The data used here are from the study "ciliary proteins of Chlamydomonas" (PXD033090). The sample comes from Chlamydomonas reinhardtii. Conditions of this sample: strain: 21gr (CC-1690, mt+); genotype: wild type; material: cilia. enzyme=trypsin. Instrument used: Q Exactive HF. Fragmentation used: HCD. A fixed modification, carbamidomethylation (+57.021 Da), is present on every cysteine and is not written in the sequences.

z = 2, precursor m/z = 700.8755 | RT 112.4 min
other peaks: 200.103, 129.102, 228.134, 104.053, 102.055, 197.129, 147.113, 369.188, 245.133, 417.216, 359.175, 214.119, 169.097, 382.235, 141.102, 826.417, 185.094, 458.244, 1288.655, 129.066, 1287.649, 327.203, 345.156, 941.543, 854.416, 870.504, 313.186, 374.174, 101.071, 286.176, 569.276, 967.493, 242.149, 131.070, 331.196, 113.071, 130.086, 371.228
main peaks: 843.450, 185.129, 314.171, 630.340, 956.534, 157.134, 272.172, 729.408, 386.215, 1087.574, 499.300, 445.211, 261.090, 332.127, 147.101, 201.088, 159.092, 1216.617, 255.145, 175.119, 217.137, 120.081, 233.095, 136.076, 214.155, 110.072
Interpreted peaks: immonium E = 102.06, immonium M = 104.05, a_2+ = 157.13, y_1+ = 175.12, b_2+ = 185.13, int AE = 201.09, int NV = 214.12, int MI-CO = 217.14, int IN = 228.13, int EM-CO = 233.10, int MI = 245.13, y_2-NH3+ = 255.15, int EM = 261.09, y_2+ = 272.17, a_3+ = 286.18, b_3+ = 314.17, int INV = 327.20, int AEM = 332.13, int NVM = 345.16, int MIN = 359.18, y_3-NH3+ = 369.19, int EMI = 374.17, y_3+ = 386.22, a_4+ = 417.22, b_4+ = 445.21, int MINV = 458.24, y_4+ = 499.30, y_5+ = 630.34, y_6+ = 729.41, y_7-NH3+ = 826.42, y_7+ = 843.45, y_8+ = 956.53, y_9+ = 1087.57, y_10+ = 1216.62, y_11+ = 1287.65, y_11+ iso1 = 1288.66
Putative IDs: {"LAEMINVMINPR": 0.99}
PTMs: none
Molecular formula: C60H105N17O17S2
Matched intensity: 80%
From protein: MIR domain-containing protein (CHLRE_16g665450v5, A0A2K3CTW4)
Organism: Chlamydomonas reinhardtii
Stretches of unproven order: none